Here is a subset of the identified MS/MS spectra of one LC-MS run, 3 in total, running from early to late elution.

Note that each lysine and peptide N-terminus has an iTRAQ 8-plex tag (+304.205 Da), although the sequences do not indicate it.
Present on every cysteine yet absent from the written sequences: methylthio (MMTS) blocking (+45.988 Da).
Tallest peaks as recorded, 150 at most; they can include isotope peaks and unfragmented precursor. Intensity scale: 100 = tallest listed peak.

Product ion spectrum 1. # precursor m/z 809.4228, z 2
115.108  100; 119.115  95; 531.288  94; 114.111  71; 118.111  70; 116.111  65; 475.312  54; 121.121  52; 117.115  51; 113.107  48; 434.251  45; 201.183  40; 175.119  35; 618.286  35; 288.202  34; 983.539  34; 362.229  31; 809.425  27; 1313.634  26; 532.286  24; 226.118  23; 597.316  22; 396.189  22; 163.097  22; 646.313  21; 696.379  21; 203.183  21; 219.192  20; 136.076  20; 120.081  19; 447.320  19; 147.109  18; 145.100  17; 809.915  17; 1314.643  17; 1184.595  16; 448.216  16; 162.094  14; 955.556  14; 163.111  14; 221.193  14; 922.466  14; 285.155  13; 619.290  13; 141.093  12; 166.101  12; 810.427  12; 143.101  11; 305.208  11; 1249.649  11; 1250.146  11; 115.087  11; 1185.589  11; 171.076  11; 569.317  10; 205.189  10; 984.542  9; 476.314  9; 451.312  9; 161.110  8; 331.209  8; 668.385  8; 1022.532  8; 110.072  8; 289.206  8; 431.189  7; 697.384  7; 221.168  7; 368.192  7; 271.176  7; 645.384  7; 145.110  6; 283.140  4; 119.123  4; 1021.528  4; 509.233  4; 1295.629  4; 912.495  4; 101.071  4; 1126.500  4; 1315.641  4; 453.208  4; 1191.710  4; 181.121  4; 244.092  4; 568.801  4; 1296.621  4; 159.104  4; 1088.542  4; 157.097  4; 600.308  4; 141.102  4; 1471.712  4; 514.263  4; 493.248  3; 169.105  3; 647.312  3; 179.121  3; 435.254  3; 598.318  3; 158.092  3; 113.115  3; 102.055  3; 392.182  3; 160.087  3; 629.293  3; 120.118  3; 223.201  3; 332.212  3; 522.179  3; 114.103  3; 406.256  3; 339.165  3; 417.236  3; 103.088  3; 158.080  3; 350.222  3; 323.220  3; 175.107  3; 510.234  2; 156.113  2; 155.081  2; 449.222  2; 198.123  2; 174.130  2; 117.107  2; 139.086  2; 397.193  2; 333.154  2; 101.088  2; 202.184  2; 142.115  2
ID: EYVIYN(deam)NEIR, 0.99
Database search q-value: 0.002
Order not shown by the fragments: I4-Y5
Assignments:
ion	m/z
E immonium	102.055
tag reporter	113.107
tag reporter	113.115
tag reporter	114.103
tag reporter	114.111
tag reporter	115.108
tag reporter	116.111
tag reporter	117.107
tag reporter	117.115
tag reporter	118.111
tag reporter	119.115
tag reporter	120.118
tag reporter	121.121
Y immonium	136.076
y1-NH3	158.092
y1	175.119
y2-NH3	271.176
y2	288.202
y2 M+1	289.206
int IYN(deam)	392.182
y6-H2O^2+	396.189
a1	406.256
y3	417.236
b1	434.251
b1 M+1	435.254
y4-NH3	514.263
int YN(deam)NE	522.179
y4	531.288
y4 M+1	532.286
a2	569.317
b2	597.316
b2 M+1	598.318
y5-NH3	629.293
y5	646.313
y5 M+1	647.312
a3	668.385
b3	696.379
b3 M+1	697.384
parent^2+	809.425
y7	922.466
y8	1021.528
y9	1184.595
y9 M+1	1185.589
b8-NH3	1313.634
b8-NH3 M+1	1314.643
b8-NH3 M+2	1315.641

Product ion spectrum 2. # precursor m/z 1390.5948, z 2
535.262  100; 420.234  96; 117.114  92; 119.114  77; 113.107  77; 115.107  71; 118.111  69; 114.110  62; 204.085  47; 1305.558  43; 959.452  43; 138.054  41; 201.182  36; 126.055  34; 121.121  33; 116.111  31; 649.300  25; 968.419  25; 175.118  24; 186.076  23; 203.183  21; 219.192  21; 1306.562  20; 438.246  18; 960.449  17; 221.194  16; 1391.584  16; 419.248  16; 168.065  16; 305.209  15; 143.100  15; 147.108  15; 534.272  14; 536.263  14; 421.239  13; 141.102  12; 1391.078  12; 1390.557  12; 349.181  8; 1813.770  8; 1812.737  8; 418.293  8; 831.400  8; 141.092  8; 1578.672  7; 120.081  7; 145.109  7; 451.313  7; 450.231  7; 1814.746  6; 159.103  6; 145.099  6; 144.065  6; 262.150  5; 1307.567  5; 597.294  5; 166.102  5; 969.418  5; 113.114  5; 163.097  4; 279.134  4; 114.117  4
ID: N(deam)N(deam)NFGDSFGTDSGSDQSFFTSSR, 0.85; alternatively N(deam)NN(deam)FGDSFGTDSGSDQSFFTSSR, 0.10
These differ only in where the modification sits.
Order not shown by the fragments: F4-D6, S7-F8, G9-D11, S12-D15, S17-F18
Assignments (best match):
ion	m/z
tag reporter	113.107
tag reporter	113.114
tag reporter	114.110
tag reporter	114.117
tag reporter	115.107
tag reporter	116.111
tag reporter	117.114
tag reporter	118.111
tag reporter	119.114
tag reporter	121.121
y1	175.118
y2	262.150
intact tag	305.209
y3	349.181
b1	420.234
b1 M+1	421.239
y4	450.231
b2	535.262
b2 M+1	536.263
y5	597.294
b3	649.300
y7	831.400
y8	959.452
y8 M+1	960.449
b6	968.419
b6 M+1	969.418
y12	1305.558
y12 M+1	1306.562
y12 M+2	1307.567
y15	1578.672
y17	1812.737

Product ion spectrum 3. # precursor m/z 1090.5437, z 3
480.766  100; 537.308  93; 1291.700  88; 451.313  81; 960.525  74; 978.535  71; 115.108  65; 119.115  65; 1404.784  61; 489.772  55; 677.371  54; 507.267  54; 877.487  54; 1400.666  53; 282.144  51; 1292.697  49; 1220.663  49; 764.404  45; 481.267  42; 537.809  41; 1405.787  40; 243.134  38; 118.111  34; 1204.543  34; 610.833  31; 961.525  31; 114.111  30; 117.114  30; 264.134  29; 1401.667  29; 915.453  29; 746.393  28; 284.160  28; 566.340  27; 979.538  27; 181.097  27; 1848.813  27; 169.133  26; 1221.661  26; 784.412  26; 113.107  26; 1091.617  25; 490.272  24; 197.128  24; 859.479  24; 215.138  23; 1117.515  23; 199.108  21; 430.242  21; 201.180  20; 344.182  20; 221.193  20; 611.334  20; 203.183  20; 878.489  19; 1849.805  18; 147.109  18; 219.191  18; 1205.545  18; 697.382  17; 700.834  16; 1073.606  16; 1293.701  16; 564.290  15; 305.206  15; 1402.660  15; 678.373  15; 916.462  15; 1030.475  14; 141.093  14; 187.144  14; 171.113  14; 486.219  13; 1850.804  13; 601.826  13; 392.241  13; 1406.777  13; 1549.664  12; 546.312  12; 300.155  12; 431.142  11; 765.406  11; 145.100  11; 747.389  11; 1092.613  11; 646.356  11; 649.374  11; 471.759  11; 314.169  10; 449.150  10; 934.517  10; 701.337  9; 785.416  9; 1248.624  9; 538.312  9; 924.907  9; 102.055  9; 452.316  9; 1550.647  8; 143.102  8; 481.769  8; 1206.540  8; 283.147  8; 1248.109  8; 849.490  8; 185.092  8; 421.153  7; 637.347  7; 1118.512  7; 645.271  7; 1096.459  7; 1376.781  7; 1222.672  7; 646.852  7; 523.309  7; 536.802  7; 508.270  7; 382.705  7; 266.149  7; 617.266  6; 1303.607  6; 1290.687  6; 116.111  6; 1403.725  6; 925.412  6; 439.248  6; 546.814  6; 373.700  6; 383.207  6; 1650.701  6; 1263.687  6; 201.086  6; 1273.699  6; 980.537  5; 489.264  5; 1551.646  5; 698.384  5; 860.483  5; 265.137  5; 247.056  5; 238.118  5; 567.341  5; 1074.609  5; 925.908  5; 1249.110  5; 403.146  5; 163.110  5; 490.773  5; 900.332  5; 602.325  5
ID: SDGLSLTLEALP(ox)TTCPVSSDMSMDK selected as M+1, 0.90
Order not shown by the fragments: L8-E9, P12-T13
Assignments:
ion	m/z
E immonium	102.055
tag reporter	113.107
tag reporter	114.111
tag reporter	115.108
tag reporter	116.111
tag reporter	117.114
tag reporter	118.111
tag reporter	119.115
int PV-CO	169.133
int GL	171.113
int LT-CO	187.144
int PV	197.128
int EA	201.086
int LT	215.138
int LE	243.134
int CP	247.056
int PVS-H2O	266.149
int PVS	284.160
int LEA	314.169
int TLE	344.182
b1	392.241
int TTCP	449.150
y1	451.313
y1 M+1	452.316
int PVSSD	486.219
b2-H2O	489.264
b2	507.267
b2 M+1	508.270
b3	564.290
y2	566.340
y2 M+1	567.341
a4	649.374
b4	677.371
b4 M+1	678.373
y3	697.382
y3 M+1	698.384
y10^2+	700.834
y10^2+ M+1	701.337
b5-H2O	746.393
b5	764.404
b5 M+1	765.406
y4	784.412
y4 M+1	785.416
a6	849.490
b6-H2O	859.479
b6-H2O M+1	860.483
b6	877.487
b6 M+1	878.489
y5	915.453
y5 M+1	916.462
b7-H2O	960.525
b7-H2O M+1	961.525
b7	978.535
b7 M+1	979.538
b7 M+2	980.537
y6	1030.475
b8-H2O	1073.606
b8-H2O M+1	1074.609
y7	1117.515
y7 M+1	1118.512
y8	1204.543
y8 M+1	1205.545
y8 M+2	1206.540
b9	1220.663
b9 M+1	1221.661
b9 M+2	1222.672
b10-H2O	1273.699
b10	1291.700
b10 M+1	1292.697
b10 M+2	1293.701
y9	1303.607
a11	1376.781
y10	1400.666
y10 M+1	1401.667
y10 M+2	1402.660
b11	1404.784
b11 M+1	1405.787
y11	1549.664
y12	1650.701

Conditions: The analysed material came from Trichinella pseudospiralis. Excretory-secretory products of muscle larvae from three geographic isolates of Trichinella pseudospiralis (Russia, USA, Australia) were compared by iTRAQ-based quantitative proteomics. Each isolate was labelled with two iTRAQ channels, and all six were pooled, so every run holds all isolates. Sample conditions: material: excretory-secretory products of muscle larvae; time: muscle larva stage; isolates mixed: USA, Australia, Russia (2 channels each). The digesting enzyme was trypsin. The experiment used Q Exactive as its mass spectrometer.